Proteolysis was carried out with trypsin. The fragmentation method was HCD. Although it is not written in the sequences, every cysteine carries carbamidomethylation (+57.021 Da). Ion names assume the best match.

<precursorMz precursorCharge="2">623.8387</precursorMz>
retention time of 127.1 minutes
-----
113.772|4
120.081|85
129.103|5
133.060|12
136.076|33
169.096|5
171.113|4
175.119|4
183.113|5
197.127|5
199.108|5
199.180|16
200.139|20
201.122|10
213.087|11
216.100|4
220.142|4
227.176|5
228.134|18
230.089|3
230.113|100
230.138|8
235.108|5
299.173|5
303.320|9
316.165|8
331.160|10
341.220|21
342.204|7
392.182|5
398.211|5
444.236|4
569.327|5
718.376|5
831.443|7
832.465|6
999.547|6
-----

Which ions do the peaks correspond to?
y1 +N: 133.060
y2 +P: 230.113
y3 +T: 331.160
b2 +NL: 228.134
b3 +I: 341.220
b5 +LD: 569.327
y2-NH3: 213.087
b9-H2O: 999.547
a2: 200.139
TP-CO internal: 171.113
TP internal: 199.108
LI-CO internal: 199.180
LI internal: 227.176
ILD internal: 342.204
LDY internal: 392.182
imm Y: 136.076

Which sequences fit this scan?
1. NLILDYIATPN (99%)

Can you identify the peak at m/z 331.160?
The identity of the m/z 331.160 peak is y3: the last 3 residues (TPN), charge 1+.

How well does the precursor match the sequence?
m/z calculated: 623.8375. Resulting error: +1.9 ppm.

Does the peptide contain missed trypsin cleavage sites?
No missed cleavages.

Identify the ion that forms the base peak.
What appears at m/z 230.113 is y2, namely the last 2 residues (PN), charge 1+.